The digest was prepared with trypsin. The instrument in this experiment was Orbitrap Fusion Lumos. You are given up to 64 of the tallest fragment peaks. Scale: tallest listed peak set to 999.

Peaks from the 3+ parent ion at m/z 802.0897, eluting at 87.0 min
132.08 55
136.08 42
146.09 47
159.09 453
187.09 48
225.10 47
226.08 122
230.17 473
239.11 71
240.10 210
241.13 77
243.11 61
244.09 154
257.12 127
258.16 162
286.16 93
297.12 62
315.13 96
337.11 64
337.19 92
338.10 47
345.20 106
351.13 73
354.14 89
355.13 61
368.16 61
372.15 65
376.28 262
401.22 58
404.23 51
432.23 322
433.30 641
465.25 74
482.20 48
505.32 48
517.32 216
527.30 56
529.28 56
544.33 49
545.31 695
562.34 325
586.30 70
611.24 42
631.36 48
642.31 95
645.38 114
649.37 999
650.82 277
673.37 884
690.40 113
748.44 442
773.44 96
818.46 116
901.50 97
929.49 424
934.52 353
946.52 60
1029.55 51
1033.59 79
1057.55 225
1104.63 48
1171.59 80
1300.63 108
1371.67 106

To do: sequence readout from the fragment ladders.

The precursor, m/z 802.0897 with charge state 3+, has neutral mass 2403.247 Da.

Reading from the C-terminal end, the y series starts at water plus a proton (19.018):
y1 376.28: +357.26 = K(+229.16)
y2 433.30: +57.02 = G
y3 562.34: +129.04 = E
y4 649.37: +87.03 = S
y5 748.44: +99.07 = V
y6 934.52: +186.08 = W
y7 1033.59: +99.07 = V
y8 1104.63: +71.04 = A
End of the y ladder to MH+: 1299.62 = an unassigned stretch

In the b series, reading runs from the N-terminus and begins at a proton (1.007):
b1 345.20: +344.19 = D with the terminal +229.16
b2 432.23: +87.03 = S
b3 545.31: +113.08 = L/I
b4 673.37: +128.06 = Q
b6 929.49: +256.12 = perhaps Q + Q
b7 1057.55: +128.06 = Q
b8 1171.59: +114.04 = N
b9 1300.63: +129.04 = E
b10 1371.67: +71.04 = A

Sequence with mass gaps: (+229.16)-DSLQ[256.12 Da]QNEAVWVSEGK(+229.16). L stands for leucine or isoleucine, which have the same mass.

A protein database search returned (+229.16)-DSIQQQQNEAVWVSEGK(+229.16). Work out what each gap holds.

256.12: QQ, 256.117 by calculation
Its calculated mass is 2403.244 Da, and the precursor gives 2403.247.

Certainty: very strong, 99%
Peak annotations:
  376.28 y1
  433.30 y2
  562.34 y3
  649.37 y4
  748.44 y5
  934.52 y6
  1033.59 y7
  1104.63 y8
  345.20 b1
  432.23 b2
  545.31 b3
  673.37 b4
  929.49 b6
  1057.55 b7
  1171.59 b8
  1300.63 b9
  1371.67 b10
  544.33 y3-18
  631.36 y4-18
  527.30 b3-18
  404.23 a2
  517.32 a3
  645.38 a4
  901.50 a6
  1029.55 a7
  226.08 NE-18 internal
  243.11 QN internal
  244.09 NE internal
  257.12 QQ internal
  258.16 VW-28 internal
  286.16 VW internal
  297.12 NEA-18 internal
  315.13 NEA internal
  354.14 QNE-18 internal
  372.15 QNE internal
  159.09 imm. W
  230.17 intact tag